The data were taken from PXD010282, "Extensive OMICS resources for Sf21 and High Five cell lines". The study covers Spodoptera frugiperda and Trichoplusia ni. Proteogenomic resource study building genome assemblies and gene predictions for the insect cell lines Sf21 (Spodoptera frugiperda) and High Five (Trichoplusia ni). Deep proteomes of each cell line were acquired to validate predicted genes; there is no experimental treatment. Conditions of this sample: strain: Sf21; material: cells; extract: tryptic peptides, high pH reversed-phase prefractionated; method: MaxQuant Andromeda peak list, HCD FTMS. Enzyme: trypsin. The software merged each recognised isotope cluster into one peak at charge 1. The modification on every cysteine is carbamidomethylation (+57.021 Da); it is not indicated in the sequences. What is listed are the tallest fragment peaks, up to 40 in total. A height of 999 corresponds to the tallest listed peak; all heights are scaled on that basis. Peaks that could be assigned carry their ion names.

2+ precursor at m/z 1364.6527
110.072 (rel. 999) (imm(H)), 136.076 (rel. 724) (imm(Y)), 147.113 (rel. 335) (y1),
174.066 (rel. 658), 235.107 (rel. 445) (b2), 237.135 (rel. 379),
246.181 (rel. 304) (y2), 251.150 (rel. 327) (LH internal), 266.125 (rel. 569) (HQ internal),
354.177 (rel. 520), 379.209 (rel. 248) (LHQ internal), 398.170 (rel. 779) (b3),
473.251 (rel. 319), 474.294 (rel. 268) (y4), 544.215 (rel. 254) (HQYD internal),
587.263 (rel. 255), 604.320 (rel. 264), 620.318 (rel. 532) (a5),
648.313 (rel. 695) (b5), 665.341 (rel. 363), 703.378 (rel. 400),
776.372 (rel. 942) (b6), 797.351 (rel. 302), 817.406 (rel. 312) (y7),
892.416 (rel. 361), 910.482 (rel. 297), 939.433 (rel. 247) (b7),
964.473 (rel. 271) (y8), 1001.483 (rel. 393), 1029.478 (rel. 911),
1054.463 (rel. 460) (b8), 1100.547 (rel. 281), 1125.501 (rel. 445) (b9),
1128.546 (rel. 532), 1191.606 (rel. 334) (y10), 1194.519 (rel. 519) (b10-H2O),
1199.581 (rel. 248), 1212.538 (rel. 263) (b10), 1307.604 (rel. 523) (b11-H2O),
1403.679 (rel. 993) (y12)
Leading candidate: AYYLHQYDASLPDLNFNNDEVVK
Probability correct: 99%
Chemical formula: C124H178N30O40
Monoisotopic mass: 2727.2817 Da
Share of listed intensity explained: 65%
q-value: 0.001
Measured neutral mass: 2727.291 Da